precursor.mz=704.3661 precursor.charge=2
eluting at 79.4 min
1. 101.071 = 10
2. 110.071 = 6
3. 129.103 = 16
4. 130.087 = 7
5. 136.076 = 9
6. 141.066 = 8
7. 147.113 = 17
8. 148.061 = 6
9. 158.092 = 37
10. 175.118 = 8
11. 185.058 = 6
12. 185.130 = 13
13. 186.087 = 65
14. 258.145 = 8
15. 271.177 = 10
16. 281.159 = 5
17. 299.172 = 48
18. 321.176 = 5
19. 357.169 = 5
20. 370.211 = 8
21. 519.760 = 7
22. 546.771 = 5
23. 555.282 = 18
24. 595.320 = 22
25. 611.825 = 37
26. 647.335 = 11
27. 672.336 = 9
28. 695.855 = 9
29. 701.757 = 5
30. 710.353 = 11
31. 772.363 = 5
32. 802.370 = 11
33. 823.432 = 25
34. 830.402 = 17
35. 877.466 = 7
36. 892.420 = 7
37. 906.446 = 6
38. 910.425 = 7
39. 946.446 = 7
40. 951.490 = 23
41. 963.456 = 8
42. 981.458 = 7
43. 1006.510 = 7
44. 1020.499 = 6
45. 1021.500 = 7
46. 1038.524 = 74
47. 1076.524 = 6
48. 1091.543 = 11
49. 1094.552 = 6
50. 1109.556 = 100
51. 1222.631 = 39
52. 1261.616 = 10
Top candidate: NALASQLDRYEK
Match confidence: confident
Not ruled out: none
Molecular formula: C60H98N18O21 | Error: +1.6 ppm | Matched intensity: 79% | Bonds covered: 8 of 11 | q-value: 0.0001 | From protein: MICOS complex subunit MIC27 (MIC27, P50945) | Taxon: Saccharomyces cerevisiae | Observed mass: 1406.718 Da
Fragment matches: 147.11 -> y1, 595.32 -> y4, 710.35 -> y5, 823.43 -> y6, 951.49 -> y7, 1038.52 -> y8, 519.76 -> y8^2+, 1109.56 -> y9, 555.28 -> y9^2+, 1222.63 -> y10, 611.83 -> y10^2+, 186.09 -> b2, 299.17 -> b3, 370.21 -> b4, 1261.62 -> b11, 129.10 -> y1-H2O, 130.09 -> y1-NH3, 258.15 -> y2-H2O, 1021.50 -> y8-NH3, 1091.54 -> y9-H2O, 546.77 -> y9-NH3^2+, 281.16 -> b3-H2O, 158.09 -> a2, 271.18 -> a3, 695.86 -> p-NH3^2+, 185.13 -> int. AL, 101.07 -> Q immonium, 136.08 -> Y immonium

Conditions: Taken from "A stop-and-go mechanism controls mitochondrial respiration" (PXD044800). Source organism: Saccharomyces cerevisiae. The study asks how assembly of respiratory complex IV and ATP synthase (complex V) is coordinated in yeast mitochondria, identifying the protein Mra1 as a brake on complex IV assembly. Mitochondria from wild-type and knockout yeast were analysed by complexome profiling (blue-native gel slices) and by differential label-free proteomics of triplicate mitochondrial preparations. Conditions of this sample: material: mitochondria. The proteins had been digested by trypsin. Instrument: Orbitrap Exploris 480.